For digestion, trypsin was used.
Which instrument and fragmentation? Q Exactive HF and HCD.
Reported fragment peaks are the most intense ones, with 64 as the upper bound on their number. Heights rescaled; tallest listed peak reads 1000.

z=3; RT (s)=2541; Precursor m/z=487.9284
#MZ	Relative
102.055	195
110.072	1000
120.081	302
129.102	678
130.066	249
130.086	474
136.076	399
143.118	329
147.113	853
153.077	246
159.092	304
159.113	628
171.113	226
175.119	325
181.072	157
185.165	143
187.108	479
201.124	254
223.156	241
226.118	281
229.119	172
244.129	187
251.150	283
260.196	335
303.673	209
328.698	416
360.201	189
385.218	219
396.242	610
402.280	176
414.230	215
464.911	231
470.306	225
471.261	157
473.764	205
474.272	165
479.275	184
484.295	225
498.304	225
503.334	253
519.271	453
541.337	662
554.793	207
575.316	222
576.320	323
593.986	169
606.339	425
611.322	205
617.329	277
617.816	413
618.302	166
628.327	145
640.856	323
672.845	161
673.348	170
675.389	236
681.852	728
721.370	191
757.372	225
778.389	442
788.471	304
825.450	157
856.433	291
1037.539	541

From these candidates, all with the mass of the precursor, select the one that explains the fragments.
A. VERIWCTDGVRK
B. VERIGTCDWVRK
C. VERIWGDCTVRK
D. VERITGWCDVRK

Answer: C

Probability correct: 0.99
Fragment matches: 147.11 y1, 681.85 y11++, 129.10 y1-H2O, 130.09 y1-NH3, 778.39 y7, 606.34 y5, 159.09 imm W, 856.43 b7, 617.33 y10++, 201.12 a2, 503.33 y4, 470.31 a4, 498.30 b4, 385.22 b3, 303.67 y5++, 102.06 imm E, 721.37 y6, 402.28 y3, 229.12 b2, 673.35 y11-H2O++ isotope, 672.85 y11-H2O++